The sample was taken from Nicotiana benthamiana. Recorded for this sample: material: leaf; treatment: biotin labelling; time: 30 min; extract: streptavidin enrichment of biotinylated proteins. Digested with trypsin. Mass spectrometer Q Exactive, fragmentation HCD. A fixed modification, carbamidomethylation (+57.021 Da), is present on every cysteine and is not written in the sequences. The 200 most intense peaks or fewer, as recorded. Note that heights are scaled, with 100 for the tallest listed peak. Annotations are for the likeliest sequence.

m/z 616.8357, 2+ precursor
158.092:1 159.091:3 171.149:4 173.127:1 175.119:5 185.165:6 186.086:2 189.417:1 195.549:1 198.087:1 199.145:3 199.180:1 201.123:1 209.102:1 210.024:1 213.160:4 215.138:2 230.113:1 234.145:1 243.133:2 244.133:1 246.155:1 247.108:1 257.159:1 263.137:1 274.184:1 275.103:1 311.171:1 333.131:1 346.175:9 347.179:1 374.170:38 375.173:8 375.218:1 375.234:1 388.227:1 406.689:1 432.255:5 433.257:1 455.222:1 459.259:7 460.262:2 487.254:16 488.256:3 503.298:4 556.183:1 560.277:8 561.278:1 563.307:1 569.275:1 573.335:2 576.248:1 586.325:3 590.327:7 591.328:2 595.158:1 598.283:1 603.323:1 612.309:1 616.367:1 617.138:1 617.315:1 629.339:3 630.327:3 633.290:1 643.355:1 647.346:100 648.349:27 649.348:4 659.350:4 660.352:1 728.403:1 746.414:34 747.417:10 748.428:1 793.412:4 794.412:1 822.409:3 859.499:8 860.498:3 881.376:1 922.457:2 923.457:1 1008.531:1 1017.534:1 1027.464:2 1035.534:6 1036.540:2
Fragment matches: 175.119 = y_1; 274.184 = y_2; 375.234 = y_3; 432.255 = y_4; 503.298 = y_5; 590.327 = y_6; 647.346 = y_7; 746.414 = y_8; 859.499 = y_9; 275.103 = b_2; 374.170 = b_3; 487.254 = b_4; 586.325 = b_5; 158.092 = y_1-NH3; 257.159 = y_2-NH3; 629.339 = y_7-H2O; 728.403 = y_8-H2O; 247.108 = a_2; 346.175 = a_3; 459.259 = a_4; 173.127 = int(TV-CO); 185.165 = int(VL-CO); 201.123 = int(TV); 213.160 = int(VL); 230.113 = int(AGT); 263.137 = int(YV); 347.179 = a_3 isotope; 375.173 = b_3 isotope; 433.257 = y_4 isotope; 460.262 = a_4 isotope; 488.256 = b_4 isotope; 591.328 = y_6 isotope; 648.349 = y_7 isotope; 649.348 = y_7 2nd isotope; 747.417 = y_8 isotope; 860.498 = y_9 isotope
Possible peptides: {"[Gln->pyro-Glu]-QYVLVGSAGTVR": "99%"}
Elemental formula: C55H89N15O17
Monoisotopic mass: 1231.6561 Da
Matched intensity: 79%
Order not fixed by the main ion series: Q1-Y2